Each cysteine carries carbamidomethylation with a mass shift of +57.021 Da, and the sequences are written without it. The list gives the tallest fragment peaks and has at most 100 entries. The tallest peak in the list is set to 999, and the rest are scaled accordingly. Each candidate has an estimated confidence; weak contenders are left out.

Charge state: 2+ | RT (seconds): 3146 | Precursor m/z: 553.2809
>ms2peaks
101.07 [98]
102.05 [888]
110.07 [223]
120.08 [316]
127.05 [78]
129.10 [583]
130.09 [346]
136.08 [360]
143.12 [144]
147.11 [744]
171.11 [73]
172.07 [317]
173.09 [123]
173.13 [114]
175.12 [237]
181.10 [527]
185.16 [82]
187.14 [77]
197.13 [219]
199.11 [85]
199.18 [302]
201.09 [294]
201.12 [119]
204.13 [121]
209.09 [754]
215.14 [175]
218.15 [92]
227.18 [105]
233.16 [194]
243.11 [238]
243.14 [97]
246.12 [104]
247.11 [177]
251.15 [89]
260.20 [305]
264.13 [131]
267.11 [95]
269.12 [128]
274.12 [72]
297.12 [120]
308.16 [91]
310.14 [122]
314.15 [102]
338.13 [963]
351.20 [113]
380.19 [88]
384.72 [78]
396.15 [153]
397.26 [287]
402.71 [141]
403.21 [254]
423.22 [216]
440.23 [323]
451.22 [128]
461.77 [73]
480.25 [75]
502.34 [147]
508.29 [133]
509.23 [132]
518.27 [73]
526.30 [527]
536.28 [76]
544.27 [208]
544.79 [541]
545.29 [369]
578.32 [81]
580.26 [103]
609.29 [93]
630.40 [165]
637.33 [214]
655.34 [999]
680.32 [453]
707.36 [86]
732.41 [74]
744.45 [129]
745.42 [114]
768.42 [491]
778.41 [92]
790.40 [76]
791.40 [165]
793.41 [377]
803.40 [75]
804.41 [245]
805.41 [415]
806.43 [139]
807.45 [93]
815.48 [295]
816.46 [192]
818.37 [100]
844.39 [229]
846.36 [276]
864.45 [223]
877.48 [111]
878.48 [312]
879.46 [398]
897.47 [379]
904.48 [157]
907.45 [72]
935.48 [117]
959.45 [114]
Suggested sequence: [-17.0265]-QPELEEHIK
P(correct): 99%
Also possible: none
Modified residues: cyclisation to pyroglutamate on the N-terminus
Molecular formula: C49H76N12O17
Monoisotopic mass: 1104.5451 Da
Backbone bonds with an ion: 7 of 8
Protein: Peptide chain release factor 1 (prfA, A0A412XTP8)
Position in protein: 94-102
Species: Bacteroides intestinalis
Precursor neutral mass: 1104.547 Da
Residues whose order the peaks leave open: Q1-P2
Identified fragments: immonium Q = 101.07; immonium E = 102.05; immonium H = 110.07; y1-H2O = 129.10; y1-NH3 = 130.09; y1 = 147.11; a2 = 181.10; b2 = 209.09; y2 = 260.20; a3 = 310.14; b3 = 338.13; int EHI = 380.19; y6(2+) = 384.72; int EEH = 396.15; y3 = 397.26; a4 = 423.22; y7-H2O(2+) = 440.23; b4 = 451.22; y4-H2O = 508.29; y4 = 526.30; p-H2O(2+) = 544.27; b5 = 580.26; y5-H2O = 637.33; y5 = 655.34; y6 = 768.42; a7 = 818.37; b7 = 846.36; y7-H2O = 879.46; y7 = 897.47; b8 = 959.45
Probably mixed in: GNAAIAEEFGK/2 at m/z 553.78, with b2 = 172.07; y2 = 204.13; b3 = 243.11; b4 = 314.15; y3 = 351.20; y4 = 480.25; y5 = 609.29; y6 = 680.32; y7 = 793.41; y8 = 864.45; y9 = 935.48

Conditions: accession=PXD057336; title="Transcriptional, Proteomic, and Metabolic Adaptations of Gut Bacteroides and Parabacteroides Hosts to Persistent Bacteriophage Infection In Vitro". The proteins were cleaved with trypsin. Recorded with HCD fragmentation (instrument: Orbitrap Exploris 480).